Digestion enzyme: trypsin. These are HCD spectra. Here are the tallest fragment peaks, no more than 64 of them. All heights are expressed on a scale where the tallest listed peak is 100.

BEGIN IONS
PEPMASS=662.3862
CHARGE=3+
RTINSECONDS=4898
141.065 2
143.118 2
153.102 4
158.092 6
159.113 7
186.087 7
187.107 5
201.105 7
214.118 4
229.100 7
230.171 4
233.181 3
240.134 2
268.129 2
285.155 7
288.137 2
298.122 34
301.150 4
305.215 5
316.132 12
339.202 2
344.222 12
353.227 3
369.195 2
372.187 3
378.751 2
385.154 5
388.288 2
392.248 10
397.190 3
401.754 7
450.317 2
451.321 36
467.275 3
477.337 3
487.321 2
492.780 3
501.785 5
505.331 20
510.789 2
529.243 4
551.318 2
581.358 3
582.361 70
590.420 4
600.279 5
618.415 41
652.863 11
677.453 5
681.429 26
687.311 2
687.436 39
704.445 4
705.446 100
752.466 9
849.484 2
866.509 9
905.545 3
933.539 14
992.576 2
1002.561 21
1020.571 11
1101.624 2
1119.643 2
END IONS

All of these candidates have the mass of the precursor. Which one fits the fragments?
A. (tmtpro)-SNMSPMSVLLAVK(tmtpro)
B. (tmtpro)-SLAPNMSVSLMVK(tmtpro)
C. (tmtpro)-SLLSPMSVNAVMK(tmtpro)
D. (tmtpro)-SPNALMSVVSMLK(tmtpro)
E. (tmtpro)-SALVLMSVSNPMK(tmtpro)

Option C: (tmtpro)-SLLSPMSVNAVMK(tmtpro).

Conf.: confident
Peak assignments:
- y1, 451.321
- y2, 582.361
- y3, 681.429
- y4, 752.466
- y5, 866.509
- b1, 392.248
- b2, 505.331
- b3, 618.415
- b4, 705.446
- b6, 933.539
- b7, 1020.571
- b8, 1119.643
- y5-17, 849.484
- b2-18, 487.321
- b4-18, 687.436
- b7-18, 1002.561
- b8-18, 1101.624
- a2, 477.337
- a3, 590.420
- a4, 677.453
- a6, 905.545
- a7, 992.576
- int NA-28, 158.092
- int SV-28, 159.113
- int NA, 186.087
- int SV, 187.107
- int PM-28, 201.105
- int VN, 214.118
- int PM, 229.100
- int VNA, 285.155
- int SPM-18, 298.122
- int SVN, 301.150
- int SPM, 316.132
- int SVNA, 372.187
- int PMSVN, 529.243
- int PMSVNA, 600.279
- cleaved tag, 305.215